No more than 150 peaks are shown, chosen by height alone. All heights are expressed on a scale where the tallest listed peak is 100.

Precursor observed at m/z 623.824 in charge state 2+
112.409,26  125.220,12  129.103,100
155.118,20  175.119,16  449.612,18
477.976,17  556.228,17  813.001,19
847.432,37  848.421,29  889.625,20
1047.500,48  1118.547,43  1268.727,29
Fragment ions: y1+ (175.119) | y8+ (847.432) | y10+ (1047.500) | y11+ (1118.547)
Proposed peptides:
1. KAAESSIEQAGR (prob. 90%)
PTMs: none; Chemical formula: C50H87N17O20; Theoretical neutral mass: 1245.6313 Da; Share of listed intensity explained: 32%; Cleavages seen: 4 of 11; Source protein: V-type ATP synthase subunit E (atpE, S6A019); Neutral mass: 1245.633 Da; Order not shown by the fragments: A3-E4, S5-G11

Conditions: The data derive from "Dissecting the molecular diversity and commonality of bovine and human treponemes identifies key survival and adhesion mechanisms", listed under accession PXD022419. The sample: organism: Treponema pedis; material: cell pellet. Proteins were proteolysed with trypsin. Spectra from Q Exactive.